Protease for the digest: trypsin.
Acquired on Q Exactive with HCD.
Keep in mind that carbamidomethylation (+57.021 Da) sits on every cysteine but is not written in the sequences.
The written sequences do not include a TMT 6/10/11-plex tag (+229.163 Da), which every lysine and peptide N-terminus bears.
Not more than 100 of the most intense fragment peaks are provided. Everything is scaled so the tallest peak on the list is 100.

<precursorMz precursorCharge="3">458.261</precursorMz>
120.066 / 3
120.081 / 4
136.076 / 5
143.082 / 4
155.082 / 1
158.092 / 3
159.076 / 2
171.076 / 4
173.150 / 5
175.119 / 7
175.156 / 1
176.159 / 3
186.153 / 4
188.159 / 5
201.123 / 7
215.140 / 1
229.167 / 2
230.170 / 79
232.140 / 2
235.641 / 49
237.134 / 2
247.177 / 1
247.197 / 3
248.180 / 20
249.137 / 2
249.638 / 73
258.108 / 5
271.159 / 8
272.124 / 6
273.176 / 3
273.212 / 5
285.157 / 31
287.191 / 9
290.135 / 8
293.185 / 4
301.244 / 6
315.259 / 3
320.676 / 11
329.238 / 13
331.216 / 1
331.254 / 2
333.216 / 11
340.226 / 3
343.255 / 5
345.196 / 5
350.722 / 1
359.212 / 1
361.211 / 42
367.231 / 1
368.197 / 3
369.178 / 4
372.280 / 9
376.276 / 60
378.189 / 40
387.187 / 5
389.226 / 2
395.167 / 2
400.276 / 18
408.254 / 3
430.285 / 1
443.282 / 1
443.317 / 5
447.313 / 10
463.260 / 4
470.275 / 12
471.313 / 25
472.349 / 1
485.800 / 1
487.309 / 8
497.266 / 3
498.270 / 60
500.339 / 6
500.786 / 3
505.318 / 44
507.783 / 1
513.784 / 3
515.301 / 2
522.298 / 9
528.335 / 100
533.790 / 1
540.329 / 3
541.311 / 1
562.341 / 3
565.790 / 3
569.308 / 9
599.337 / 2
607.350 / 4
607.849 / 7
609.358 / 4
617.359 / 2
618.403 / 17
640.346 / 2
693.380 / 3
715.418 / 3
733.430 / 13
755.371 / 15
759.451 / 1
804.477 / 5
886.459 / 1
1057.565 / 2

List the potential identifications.
MHAADLEK
Confidence in the match: high, 99%
Not ruled out: none

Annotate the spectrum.
143.082 -> AA internal, 230.170 -> whole tag, 249.638 -> b2++, 258.108 -> AAD internal, 285.157 -> b3++, 320.676 -> b4++, 333.216 -> a1+, 361.211 -> b1+, 376.276 -> y1+, 378.189 -> b5++, 395.167 -> HAAD internal, 470.275 -> a2+, 487.309 -> y2-H2O+, 498.270 -> b2+, 505.318 -> y2+, 541.311 -> a3+, 569.308 -> b3+, 618.403 -> y3+, 640.346 -> b4+, 715.418 -> y4-H2O+, 733.430 -> y4+, 755.371 -> b5+

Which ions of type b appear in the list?
b1, b2, b3, b4 and b5.

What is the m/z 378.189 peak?
What appears at m/z 378.189 is b5++, namely the first 5 residues (MHAAD), charge 2+.

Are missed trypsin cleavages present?
Zero missed sites.